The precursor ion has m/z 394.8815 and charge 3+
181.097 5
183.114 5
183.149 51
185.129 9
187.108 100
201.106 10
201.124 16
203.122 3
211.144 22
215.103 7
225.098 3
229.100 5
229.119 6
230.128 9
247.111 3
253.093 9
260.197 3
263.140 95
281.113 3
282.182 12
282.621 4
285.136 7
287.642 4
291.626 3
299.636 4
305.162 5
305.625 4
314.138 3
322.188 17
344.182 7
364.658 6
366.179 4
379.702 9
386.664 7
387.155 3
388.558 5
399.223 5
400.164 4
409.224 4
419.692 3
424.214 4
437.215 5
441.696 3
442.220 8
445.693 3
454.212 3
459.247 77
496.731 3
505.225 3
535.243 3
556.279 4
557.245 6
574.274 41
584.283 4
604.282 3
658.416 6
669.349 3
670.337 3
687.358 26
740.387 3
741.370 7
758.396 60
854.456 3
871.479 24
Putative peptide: DVPLAIDHFR (secure, 99%)
Cleavages seen: 7 of 9; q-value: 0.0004; Observed mass: 1181.623 Da; Peptide ends: one end was not made by the enzyme
What each peak is: {"y2": 322.188, "y3": 459.247, "y3^2": 230.128, "y4": 574.274, "y4^2": 287.642, "y5": 687.358, "y5^2": 344.182, "y6": 758.396, "y6^2": 379.702, "y7": 871.479, "b2": 215.103, "y2-NH3": 305.162, "y3-NH3": 442.220, "y4-NH3": 557.245, "y5-H2O": 669.349, "y5-NH3": 670.337, "y6-H2O": 740.387, "y6-NH3": 741.370, "y7-NH3": 854.456, "a2": 187.108, "internal PL-CO": 183.149, "internal LA": 185.129, "internal ID-CO": 201.124, "internal PL": 211.144, "internal DH-CO": 225.098, "internal ID": 229.119, "internal DH": 253.093, "internal PLA": 282.182, "internal HF": 285.136, "internal IDH": 366.179, "internal DHF": 400.164, "internal AIDH": 437.215}

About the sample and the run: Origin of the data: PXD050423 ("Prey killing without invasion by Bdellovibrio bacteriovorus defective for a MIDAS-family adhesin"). Urea denaturation, TCEP reduction, chloroacetamide alkylation, LysC and trypsin digestion, C18 stage-tip desalting; nanoLC (C18, 120 min gradient) on Q Exactive, DDA, HCD. Recorded for this sample: organism: Escherichia coli prey with Bdellovibrio bacteriovorus predator; strain: B. bacteriovorus HD100 Δbd0875 on E. coli S17-1; material: empty bdelloplasts enriched by Percoll gradient; genotype: predator deletion of bd0875 (MIDAS adhesin). For digestion, trypsin was used. These are HCD spectra acquired on Q Exactive.